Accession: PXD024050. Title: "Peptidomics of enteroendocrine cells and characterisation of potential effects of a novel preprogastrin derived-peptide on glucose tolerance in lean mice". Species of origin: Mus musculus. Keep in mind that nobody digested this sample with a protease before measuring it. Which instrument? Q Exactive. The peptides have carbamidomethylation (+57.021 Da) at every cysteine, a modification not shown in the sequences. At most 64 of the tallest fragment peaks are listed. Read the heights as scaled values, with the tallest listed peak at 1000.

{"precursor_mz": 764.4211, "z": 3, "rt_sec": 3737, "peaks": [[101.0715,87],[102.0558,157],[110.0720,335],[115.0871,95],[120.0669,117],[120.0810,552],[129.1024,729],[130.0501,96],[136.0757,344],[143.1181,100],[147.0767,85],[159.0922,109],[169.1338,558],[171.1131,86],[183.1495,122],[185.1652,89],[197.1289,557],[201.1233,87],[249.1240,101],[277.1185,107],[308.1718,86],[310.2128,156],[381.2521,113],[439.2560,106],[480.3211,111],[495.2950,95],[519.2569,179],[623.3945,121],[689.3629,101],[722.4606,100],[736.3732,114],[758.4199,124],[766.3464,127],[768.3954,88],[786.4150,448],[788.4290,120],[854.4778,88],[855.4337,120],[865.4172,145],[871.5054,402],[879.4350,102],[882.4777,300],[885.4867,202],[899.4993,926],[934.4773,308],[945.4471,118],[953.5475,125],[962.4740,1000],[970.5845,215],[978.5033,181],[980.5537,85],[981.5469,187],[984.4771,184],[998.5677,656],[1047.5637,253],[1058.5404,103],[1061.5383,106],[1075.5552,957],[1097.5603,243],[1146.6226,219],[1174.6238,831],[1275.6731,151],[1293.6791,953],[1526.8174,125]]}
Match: FEKNPLGLVPVLENSQGHLVT (0.90)
Precursor error: +4.1 ppm; Backbone bonds with an ion: 9 of 20; Protein match: Glutathione S-transferase omega-1 (Gsto1, O09131); Taxon: Mus musculus; Neutral mass: 2290.241 Da; Order taken from the database: F1-E2, K3-N4, P5-G7, P10-V11, N14-V20
Peak annotations: 101.0715 -> immonium Q | 102.0558 -> y1-H2O+ | 110.0720 -> immonium H | 120.0669 -> y1+ | 120.0810 -> immonium F | 201.1233 -> y2-H2O+ | 249.1240 -> a2+ | 277.1185 -> b2+ | 308.1718 -> GHL internal | 310.2128 -> LVP internal | 381.2521 -> PLGL internal | 439.2560 -> PVLE internal | 480.3211 -> PLGLV internal | 519.2569 -> b4+ | 758.4199 -> precursor-H2O+++ | 786.4150 -> b7+ | 855.4337 -> y8+ | 871.5054 -> a8+ | 882.4777 -> b8-NH3+ | 899.4993 -> b8+ | 980.5537 -> b9-H2O+ | 981.5469 -> b9-NH3+ | 984.4771 -> y9+ | 998.5677 -> b9+ | 1097.5603 -> y10+ | 1275.6731 -> y12-H2O+ | 1293.6791 -> y12+